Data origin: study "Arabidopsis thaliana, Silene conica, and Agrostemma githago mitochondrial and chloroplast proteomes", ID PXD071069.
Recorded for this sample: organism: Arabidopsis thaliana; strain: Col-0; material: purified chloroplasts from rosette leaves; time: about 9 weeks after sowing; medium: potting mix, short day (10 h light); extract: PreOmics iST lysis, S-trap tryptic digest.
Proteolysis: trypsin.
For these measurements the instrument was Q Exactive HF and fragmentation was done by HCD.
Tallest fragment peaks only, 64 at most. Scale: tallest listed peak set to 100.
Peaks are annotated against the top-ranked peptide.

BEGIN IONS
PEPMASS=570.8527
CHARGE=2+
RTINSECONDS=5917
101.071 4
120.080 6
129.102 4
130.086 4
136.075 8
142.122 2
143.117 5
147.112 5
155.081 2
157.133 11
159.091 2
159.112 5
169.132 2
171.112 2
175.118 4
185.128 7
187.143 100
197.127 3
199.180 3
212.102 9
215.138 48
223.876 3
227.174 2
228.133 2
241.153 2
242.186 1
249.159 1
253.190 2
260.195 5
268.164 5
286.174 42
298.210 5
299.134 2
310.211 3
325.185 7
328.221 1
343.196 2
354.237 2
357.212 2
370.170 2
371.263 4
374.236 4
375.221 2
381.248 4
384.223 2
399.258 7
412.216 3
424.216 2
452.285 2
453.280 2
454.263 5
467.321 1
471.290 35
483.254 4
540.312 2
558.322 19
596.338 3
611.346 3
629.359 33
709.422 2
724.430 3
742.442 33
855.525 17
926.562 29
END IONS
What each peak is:
m/z 147.112: y1
m/z 260.195: y2
m/z 374.236: y3
m/z 471.290: y4
m/z 558.322: y5
m/z 629.359: y6
m/z 742.442: y7
m/z 855.525: y8
m/z 926.562: y9
m/z 215.138: b2
m/z 286.174: b3
m/z 399.258: b4
m/z 129.102: y1-H2O
m/z 130.086: y1-NH3
m/z 242.186: y2-H2O
m/z 357.212: y3-NH3
m/z 453.280: y4-H2O
m/z 454.263: y4-NH3
m/z 540.312: y5-H2O
m/z 611.346: y6-H2O
m/z 724.430: y7-H2O
m/z 197.127: b2-H2O
m/z 268.164: b3-H2O
m/z 381.248: b4-H2O
m/z 187.143: a2
m/z 371.263: a4
m/z 157.133: LA-CO internal
m/z 185.128: LA internal
m/z 199.180: LL-CO internal
m/z 212.102: PN internal
m/z 227.174: LL internal
m/z 228.133: NL internal
m/z 298.210: LAL internal
m/z 299.134: SPN internal
m/z 325.185: PNL internal
m/z 370.170: ASPN internal
m/z 412.216: SPNL internal
Peptide call: TLALLASPNLK
Assignment confidence: 0.99
Elemental formula: C52H93N13O15 | Theoretical neutral mass: 1139.6914 Da | Error: -0.5 ppm | Share of listed intensity explained: 86% | Bond coverage: 9 of 10 | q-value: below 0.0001